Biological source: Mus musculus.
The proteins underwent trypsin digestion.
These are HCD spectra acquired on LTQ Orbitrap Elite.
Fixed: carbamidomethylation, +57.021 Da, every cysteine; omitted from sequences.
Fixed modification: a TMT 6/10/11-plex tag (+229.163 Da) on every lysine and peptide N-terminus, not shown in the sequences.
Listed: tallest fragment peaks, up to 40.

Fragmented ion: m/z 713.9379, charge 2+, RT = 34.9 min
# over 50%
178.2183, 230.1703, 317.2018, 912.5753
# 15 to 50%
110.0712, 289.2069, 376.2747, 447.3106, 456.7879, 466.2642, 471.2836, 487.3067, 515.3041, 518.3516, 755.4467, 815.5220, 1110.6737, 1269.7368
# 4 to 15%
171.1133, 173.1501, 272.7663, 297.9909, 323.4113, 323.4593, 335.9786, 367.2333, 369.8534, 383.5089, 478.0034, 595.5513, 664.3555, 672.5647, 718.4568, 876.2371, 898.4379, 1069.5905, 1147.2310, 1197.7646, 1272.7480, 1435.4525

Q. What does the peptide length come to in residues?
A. A total of 10 residues.

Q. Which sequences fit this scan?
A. SPTPPSIAAK
Confidence in the match: very strong

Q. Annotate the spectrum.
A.
ion	m/z
intact tag	230.1703
a(1)	289.2069
b(1)	317.2018
y(1)	376.2747
y(2)	447.3106
y(7)^2	456.7879
int PPSIA	466.2642
a(3)	487.3067
b(3)	515.3041
y(3)	518.3516
y(5)	718.4568
y(6)	815.5220
y(7)	912.5753
y(9)	1110.6737

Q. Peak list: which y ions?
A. y1, y2, y3, y5, y6, y7 and y9.